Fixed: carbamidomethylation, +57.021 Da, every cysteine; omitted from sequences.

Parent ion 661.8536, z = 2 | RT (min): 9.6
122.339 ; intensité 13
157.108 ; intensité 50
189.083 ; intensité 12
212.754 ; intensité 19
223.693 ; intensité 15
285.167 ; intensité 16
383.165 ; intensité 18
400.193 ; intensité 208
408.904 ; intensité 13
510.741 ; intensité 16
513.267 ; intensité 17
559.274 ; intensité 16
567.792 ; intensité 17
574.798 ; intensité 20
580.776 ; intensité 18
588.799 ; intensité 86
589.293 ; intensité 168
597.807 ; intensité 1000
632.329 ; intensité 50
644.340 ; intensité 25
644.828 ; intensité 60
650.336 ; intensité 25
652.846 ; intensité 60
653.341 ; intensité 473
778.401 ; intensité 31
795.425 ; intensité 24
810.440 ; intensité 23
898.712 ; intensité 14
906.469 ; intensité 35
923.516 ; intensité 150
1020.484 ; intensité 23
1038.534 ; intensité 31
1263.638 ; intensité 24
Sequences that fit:
1. RQDLHQQNRK, probability 0.99
Modifications: none; Calculated monoisotopic mass: 1321.6963 Da; Error: -2.8 ppm; Explained intensity: 45%; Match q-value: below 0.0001; Residues whose order the peaks leave open: R1-Q2
Assigned peaks:
y6: 810.440
y7: 923.516
y8: 1038.534
b2: 285.167
b3: 400.193
b5: 650.336
b6: 778.401
b7: 906.469
b8: 1020.484
b9++: 588.799
y9-H2O++: 574.798
b3-NH3: 383.165
b5-H2O: 632.329
precursor-H2O++: 652.846
precursor-NH3++: 653.341

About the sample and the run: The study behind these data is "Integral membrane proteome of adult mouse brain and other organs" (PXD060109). Biological source: Mus musculus. Experimental condition: genotype: wild type; material: lung; extract: integral membrane fraction (carbonate-extracted); time: adult. Proteolysis: trypsin.